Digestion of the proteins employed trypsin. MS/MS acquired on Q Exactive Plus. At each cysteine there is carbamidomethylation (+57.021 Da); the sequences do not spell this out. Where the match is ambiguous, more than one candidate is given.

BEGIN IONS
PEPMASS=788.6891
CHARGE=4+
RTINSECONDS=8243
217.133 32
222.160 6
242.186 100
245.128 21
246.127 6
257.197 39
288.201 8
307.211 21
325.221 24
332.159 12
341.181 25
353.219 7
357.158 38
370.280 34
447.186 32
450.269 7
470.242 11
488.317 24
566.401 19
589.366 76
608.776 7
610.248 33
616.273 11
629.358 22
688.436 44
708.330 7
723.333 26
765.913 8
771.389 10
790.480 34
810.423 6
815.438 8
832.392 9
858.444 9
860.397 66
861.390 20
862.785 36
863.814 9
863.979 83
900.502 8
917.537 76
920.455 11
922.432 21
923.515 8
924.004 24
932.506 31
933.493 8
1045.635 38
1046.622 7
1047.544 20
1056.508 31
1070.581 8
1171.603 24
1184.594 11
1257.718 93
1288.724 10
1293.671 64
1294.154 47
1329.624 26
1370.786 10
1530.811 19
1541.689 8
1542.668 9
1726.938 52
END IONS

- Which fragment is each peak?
  b_2: 242.186
y_11: 1257.718
y_15^2+: 863.979
y_5: 589.366
y_8: 917.537
y_22^2+: 1293.671
y_15: 1726.938
y_6: 688.436
int KK: 257.197
y_9: 1045.635
int PVC: 357.158
y_22^3+: 862.785
b_3: 370.280
int PFSDY: 610.248
int PF-28: 217.133
int PFSD: 447.186
y_16^2+: 932.506
int PFSDYI: 723.333
int PDK: 341.181
y_20^2+: 1171.603
int KPV: 325.221
y_16-17^2+: 924.004
y_4: 488.317
y_11^2+: 629.358
int PF: 245.128
y_13: 1530.811
b_5: 566.401
int PFS: 332.159
int PVCL: 470.242
y_12: 1370.786
b_11: 1288.724
y_8-17: 900.502
y_18^2+: 1070.581
y_13^2+: 765.913
y_16-18^2+: 923.515
y_2: 288.201
y_14^2+: 815.438
y_8-18^2+: 450.269

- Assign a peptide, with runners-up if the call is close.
  LKKPVPFSDYIHPVCLPDKQTVTSLLR (0.99)

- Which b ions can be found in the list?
  b2, b3, b5 and b11.

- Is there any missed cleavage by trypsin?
  The peptide has 2, after K2 and K19.

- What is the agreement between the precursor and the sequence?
  Referenced to the computed m/z of 788.6889, the error is +0.3 ppm.

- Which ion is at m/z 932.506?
  At m/z 932.506: y_16^2+, corresponding to the last 16 residues (HPVCLPDKQTVTSLLR), charge 2+.